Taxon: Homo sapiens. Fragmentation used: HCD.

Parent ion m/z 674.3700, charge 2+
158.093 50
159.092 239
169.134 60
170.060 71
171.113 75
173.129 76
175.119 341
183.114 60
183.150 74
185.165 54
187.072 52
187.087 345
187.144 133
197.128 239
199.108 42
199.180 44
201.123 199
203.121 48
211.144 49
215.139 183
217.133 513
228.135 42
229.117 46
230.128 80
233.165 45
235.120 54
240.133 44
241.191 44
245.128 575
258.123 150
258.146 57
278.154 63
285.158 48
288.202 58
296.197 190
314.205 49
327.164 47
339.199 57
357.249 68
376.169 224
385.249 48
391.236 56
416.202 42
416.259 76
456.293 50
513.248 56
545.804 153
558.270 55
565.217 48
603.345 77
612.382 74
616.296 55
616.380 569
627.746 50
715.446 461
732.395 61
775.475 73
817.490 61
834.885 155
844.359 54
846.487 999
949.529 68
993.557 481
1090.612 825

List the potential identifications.
AWPFMVSLQLR
ID confidence: probable

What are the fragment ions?
175.119 [y1] | 288.202 [y2] | 416.259 [y3] | 616.380 [y5] | 715.446 [y6] | 846.487 [y7] | 993.557 [y8] | 1090.612 [y9] | 545.804 [y9++] | 258.123 [b2] | 158.093 [y1-NH3] | 230.128 [a2] | 173.129 [int SL-CO] | 183.114 [int SL-H2O] | 201.123 [int SL] | 217.133 [int PF-CO] | 245.128 [int PF] | 376.169 [int PFM] | 159.092 [immonium W]

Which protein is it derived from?
Neutrophil elastase (ELANE, P08246), residues 40 to 50.

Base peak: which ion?
m/z 846.487 is identified as y7, representing the last 7 residues (MVSLQLR), charge 1+.

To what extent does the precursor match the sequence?
The expected m/z is 674.3657, making the error +6.3 ppm.